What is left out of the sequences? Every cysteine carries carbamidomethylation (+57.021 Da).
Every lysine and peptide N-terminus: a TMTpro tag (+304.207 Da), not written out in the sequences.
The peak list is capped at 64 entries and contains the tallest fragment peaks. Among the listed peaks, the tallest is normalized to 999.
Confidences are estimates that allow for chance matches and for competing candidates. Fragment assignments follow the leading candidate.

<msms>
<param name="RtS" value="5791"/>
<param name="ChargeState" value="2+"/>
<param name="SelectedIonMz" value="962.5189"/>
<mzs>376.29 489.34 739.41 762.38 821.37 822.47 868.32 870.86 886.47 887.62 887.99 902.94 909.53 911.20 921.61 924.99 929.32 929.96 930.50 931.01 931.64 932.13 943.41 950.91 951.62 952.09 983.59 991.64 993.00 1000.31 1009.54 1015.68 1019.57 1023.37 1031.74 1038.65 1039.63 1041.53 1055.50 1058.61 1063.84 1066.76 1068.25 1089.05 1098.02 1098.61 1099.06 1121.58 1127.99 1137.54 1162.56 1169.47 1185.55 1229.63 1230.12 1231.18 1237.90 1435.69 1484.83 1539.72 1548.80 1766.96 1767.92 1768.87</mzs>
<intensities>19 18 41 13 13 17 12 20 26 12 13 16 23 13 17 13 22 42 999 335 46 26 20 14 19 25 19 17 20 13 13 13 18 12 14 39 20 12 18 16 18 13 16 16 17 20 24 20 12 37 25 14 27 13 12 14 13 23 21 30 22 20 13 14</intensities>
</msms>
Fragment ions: y7 739.41, y8 +M[Oxidation] 886.47, y10 +FE 1162.56, y12 +CL 1435.69, y13 +L 1548.80, b5 909.53, b6 +E 1038.65, b7 +M[Oxidation] 1185.55, b11 1539.72, y8 13C 887.62, b6 13C 1039.63
Peptide matches:
  ALCLFEM[Oxidation]PTGVPLR, 90%
Precursor mass error: -2.6 ppm

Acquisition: The sample was sourced from Macaca mulatta. The sample: run type: fraction series; material: seminal fluid; mixed conditions: pre-THC, moderate THC, heavy THC and post-discontinuation samples plus pooled reference. The enzyme used for digestion was trypsin. Instrument: Orbitrap Fusion. Fragment masses are of low resolution, good to about 0.5 m/z.